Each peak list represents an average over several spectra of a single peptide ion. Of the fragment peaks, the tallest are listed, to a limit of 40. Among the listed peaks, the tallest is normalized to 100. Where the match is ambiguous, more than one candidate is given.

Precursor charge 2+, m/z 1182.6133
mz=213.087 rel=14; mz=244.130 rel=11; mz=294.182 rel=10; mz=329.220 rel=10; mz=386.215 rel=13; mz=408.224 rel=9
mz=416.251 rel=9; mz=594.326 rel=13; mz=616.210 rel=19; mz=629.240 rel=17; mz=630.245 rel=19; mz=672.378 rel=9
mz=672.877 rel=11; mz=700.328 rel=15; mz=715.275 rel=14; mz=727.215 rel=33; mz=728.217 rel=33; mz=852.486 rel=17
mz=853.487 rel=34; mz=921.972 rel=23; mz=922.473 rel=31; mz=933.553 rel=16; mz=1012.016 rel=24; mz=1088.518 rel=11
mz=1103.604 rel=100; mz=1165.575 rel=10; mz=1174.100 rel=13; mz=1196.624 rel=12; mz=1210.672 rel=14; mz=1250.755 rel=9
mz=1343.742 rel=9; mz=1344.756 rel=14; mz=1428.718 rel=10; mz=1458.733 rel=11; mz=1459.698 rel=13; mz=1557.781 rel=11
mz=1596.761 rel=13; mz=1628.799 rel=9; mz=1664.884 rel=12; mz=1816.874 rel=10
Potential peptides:
1. LLDTRPAIGTVLNQGDYENFK (probable, 90%)
Molecular formula: C105H166N28O34
Backbone bonds with an ion: 5 of 20
Source protein: Translocation and assembly module subunit TamA (tamA, P0ADE4)
Residues: 126-146
Organism: Escherichia coli
Residues the ladder does not order: L1-D3, T4-L12, N13-D16, Y17-E18, F20-K21
Peak annotations:
294.18 → y2
408.22 → y3
700.33 → y5
1012.02 → y18^2+
1174.10 → p-NH3^2+
1250.76 → b12
1664.88 → b16

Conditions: Species: Escherichia coli. The fragments were produced by HCD.